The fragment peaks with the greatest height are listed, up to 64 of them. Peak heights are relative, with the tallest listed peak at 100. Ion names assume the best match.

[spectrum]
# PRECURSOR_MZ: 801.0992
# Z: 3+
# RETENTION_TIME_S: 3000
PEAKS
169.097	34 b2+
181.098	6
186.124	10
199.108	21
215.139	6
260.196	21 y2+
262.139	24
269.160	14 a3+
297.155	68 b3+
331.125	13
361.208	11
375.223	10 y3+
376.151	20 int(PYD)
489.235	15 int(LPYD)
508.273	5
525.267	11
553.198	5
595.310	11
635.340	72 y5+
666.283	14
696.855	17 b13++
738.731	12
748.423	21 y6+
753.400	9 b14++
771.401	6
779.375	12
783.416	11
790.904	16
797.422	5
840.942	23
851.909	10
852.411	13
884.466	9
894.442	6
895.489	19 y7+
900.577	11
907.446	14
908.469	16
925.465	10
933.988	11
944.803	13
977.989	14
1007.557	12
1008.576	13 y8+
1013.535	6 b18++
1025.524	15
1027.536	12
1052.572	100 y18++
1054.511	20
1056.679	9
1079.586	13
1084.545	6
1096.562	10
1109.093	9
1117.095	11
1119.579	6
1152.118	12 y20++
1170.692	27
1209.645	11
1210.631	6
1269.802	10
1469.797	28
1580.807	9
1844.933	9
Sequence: PAQPALSREELEALFLPYDLK with an M+1 precursor
Estimated probability: 90%
Modifications: none
Matched intensity: 44%
Cleavages seen: 9 of 20
Source protein: RNA cytidine acetyltransferase (NAT10, Q9H0A0)
Observed mass: 2400.276 Da (M+1 peak)
Order not fixed by the main ion series: P4-A13, P17-Y18, L20-K21

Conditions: Taxonomy: Homo sapiens. Conditions of this sample: run type: fraction series; strain: MHCC97H; material: cells; health: hepatocellular carcinoma; method: Q Exactive, data-dependent LC-MS/MS; fraction: fraction 12. Fragmentation was done with HCD.